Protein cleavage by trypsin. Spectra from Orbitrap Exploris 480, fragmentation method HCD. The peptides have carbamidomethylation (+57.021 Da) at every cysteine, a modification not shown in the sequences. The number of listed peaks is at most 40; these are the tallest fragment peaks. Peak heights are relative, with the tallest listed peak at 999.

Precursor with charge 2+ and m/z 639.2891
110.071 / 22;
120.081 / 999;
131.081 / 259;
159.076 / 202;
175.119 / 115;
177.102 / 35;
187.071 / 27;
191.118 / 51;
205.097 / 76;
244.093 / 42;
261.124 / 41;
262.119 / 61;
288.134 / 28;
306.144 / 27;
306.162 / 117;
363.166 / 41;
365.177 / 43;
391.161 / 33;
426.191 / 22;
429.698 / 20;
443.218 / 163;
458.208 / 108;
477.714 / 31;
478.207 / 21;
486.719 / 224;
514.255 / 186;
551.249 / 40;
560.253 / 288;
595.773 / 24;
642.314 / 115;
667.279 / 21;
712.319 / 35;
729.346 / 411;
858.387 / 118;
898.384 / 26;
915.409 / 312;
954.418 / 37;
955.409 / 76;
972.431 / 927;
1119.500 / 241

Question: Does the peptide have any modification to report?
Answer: Negative.

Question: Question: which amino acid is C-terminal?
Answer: R = arginine.

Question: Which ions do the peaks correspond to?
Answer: {"175.119": "y1 +R", "306.162": "y2 +M", "443.218": "y3 +H", "514.255": "y4 +A", "642.314": "y5 +Q", "729.346": "y6 +S", "365.177": "y6²⁺", "858.387": "y7 +E", "429.698": "y7²⁺", "915.409": "y8 +G", "458.208": "y8²⁺", "1119.500": "y10 +FG", "560.253": "y10²⁺", "595.773": "y11²⁺ +A", "159.076": "b2 +SA", "306.144": "b3 +F", "363.166": "b4 +G", "426.191": "y3-NH3", "712.319": "y6-NH3", "898.384": "y8-NH3", "551.249": "y10-H2O²⁺", "288.134": "b3-H2O", "131.081": "a2", "177.102": "int FG-CO", "187.071": "int GE", "205.097": "int FG", "244.093": "int GGE", "262.119": "int FGG", "391.161": "int FGGE", "110.071": "imm H", "120.081": "imm F"}

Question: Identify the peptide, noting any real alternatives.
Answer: SAFGGESQAHMR [very high]

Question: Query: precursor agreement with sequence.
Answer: The computed m/z is 639.2882; the error is therefore +1.4 ppm.